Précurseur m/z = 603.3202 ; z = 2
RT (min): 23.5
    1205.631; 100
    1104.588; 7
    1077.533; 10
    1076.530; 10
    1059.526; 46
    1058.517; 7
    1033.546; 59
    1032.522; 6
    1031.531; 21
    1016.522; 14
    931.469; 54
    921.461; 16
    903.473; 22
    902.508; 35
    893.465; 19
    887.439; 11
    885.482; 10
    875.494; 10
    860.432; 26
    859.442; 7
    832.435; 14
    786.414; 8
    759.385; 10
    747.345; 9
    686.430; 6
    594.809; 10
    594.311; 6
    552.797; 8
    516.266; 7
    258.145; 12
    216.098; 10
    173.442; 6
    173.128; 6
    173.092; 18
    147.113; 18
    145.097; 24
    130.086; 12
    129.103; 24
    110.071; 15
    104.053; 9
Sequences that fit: {"TAMSERALAQK": "very strong"}
Precursor mass error: +2.0 ppm
Share of listed intensity explained: 78%
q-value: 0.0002
Organism: Homo sapiens
Neutral mass: 1204.626 Da
Stretches of unproven order: S4-E5, R6-A7
Fragment ions: 147.113 (y1); 686.430 (y6); 902.508 (y8); 1033.546 (y9); 1104.588 (y10); 552.797 (y10^2); 173.092 (b2); 747.345 (b7); 860.432 (b8); 931.469 (b9); 1059.526 (b10); 129.103 (y1-H2O); 130.086 (y1-NH3); 258.145 (y2-NH3); 885.482 (y8-NH3); 1016.522 (y9-NH3); 145.097 (a2); 832.435 (a8); 903.473 (a9); 1031.531 (a10); 594.311 (parent-H2O^2); 594.809 (parent-NH3^2); 1205.631 (parent); 104.053 (imm(M))

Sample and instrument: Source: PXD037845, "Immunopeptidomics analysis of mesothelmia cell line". The sample was sourced from Homo sapiens. The peptides were not produced by a protease digestion step. Run on Orbitrap Fusion.